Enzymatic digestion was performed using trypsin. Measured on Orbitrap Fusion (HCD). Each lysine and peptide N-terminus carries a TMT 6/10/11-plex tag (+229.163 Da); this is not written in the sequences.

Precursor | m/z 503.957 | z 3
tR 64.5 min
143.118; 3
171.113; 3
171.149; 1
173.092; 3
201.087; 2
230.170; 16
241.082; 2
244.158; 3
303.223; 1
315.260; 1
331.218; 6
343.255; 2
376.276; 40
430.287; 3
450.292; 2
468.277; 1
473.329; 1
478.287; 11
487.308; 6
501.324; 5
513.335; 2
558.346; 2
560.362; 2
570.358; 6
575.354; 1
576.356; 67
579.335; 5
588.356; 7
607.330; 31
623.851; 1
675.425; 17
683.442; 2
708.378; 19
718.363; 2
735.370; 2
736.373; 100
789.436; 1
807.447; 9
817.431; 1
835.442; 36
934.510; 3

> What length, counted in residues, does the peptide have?
Length: 9 residues.

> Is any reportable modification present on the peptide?
No, none.

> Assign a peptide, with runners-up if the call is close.
TFEEVVAEK [99%]

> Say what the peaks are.
| m/z | ion |
|---|---|
| 736.373 | b4 |
| 576.356 | y3 |
| 376.276 | y1 |
| 835.442 | b5 |
| 607.330 | b3 |
| 708.378 | a4 |
| 675.425 | y4 |
| 230.170 | whole tag |
| 478.287 | b2 |
| 807.447 | a5 |
| 331.218 | b1 |
| 487.308 | y2-H2O |
| 579.335 | a3 |
| 143.118 | internal VA-CO |
| 244.158 | y2-H2O(2+) |
| 173.092 | internal AE-CO |
| 171.113 | internal VA |
| 934.510 | b6 |
| 558.346 | y3-H2O |
| 201.087 | internal AE |
| 450.292 | a2 |
| 718.363 | b4-H2O |
| 817.431 | b5-H2O |
| 303.223 | a1 |